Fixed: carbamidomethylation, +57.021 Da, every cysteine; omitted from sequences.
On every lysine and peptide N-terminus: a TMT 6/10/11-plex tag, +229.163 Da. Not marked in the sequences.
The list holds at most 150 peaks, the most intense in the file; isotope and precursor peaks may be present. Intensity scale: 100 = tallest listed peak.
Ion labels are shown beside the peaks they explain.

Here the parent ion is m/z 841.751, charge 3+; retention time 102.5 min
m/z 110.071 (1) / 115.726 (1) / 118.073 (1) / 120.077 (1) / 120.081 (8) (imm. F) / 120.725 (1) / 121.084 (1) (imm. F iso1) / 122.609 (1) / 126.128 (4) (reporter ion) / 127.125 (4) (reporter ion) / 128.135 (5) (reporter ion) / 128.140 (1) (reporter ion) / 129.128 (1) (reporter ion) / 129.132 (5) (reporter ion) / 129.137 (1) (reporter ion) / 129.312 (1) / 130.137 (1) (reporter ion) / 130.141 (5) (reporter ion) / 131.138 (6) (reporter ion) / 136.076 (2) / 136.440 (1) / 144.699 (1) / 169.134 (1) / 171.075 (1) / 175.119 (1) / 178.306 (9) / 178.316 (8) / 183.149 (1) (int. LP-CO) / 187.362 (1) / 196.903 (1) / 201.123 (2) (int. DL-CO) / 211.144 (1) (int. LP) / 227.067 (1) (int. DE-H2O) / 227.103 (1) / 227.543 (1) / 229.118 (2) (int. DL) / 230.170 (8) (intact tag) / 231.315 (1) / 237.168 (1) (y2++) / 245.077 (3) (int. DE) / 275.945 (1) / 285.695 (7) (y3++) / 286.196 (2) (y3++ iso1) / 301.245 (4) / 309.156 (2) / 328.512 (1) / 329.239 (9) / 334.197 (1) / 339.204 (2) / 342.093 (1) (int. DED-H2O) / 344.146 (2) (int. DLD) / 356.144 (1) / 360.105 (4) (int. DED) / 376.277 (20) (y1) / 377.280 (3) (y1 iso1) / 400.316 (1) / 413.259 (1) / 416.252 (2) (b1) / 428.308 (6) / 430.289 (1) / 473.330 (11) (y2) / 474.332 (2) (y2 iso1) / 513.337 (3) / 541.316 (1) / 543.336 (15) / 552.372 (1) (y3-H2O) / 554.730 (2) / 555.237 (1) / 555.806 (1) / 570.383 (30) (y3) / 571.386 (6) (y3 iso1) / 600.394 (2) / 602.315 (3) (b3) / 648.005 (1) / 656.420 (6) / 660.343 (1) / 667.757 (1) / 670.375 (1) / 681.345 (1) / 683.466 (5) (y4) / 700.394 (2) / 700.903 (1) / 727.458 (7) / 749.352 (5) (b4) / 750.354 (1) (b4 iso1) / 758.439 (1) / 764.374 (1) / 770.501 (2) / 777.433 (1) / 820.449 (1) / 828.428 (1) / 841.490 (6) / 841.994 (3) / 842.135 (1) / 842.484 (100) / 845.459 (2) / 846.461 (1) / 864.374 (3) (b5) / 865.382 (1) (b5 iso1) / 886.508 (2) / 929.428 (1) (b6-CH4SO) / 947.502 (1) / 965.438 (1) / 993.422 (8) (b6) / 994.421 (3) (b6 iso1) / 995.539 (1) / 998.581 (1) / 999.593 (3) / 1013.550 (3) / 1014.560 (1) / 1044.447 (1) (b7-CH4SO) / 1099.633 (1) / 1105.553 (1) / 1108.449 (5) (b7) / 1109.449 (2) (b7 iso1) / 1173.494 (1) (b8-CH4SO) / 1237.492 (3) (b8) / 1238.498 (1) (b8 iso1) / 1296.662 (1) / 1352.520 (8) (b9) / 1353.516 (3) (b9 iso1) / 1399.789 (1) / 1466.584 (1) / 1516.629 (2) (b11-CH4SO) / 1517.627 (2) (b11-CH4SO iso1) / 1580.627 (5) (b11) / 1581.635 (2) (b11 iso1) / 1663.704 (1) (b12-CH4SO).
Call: WGEM[+15.9949]DEDEDLDFLLPPK
Probability: 0.99
PTMs: oxidation on M4
Formula: C108[13C]8H173N21[15N]2O37S
Monoisotopic mass: 2522.2293 Da
Bonds covered: 13 of 16
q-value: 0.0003
Protein: Eukaryotic translation initiation factor 3 subunit G (EIF3G1, F4J6A1)
Protein positions: 14-30
Organism: Arabidopsis thaliana
Stretches of unproven order: G2-E3, L10-D11, F12-L13

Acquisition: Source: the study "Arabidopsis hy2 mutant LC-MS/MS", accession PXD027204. Taxonomy: Arabidopsis thaliana. The study asks how the phytochromobilin synthase gene HY2 takes part in the salt stress response of Arabidopsis. Seedlings of wild type (Col-4) and the hy2 mutant were treated with 200 mM NaCl or water (mock) for 5 h. Proteins were compared by TMT6-labelled quantitative proteomics with peptide pre-fractionation. The sample: strain: Col-4; material: seedlings; genotype: wild type; medium: half-strength Murashige and Skoog, 1% sucrose, agar; fraction: 5. Enzymatic digestion was performed using trypsin. Spectra from Orbitrap Fusion Lumos, fragmentation method HCD.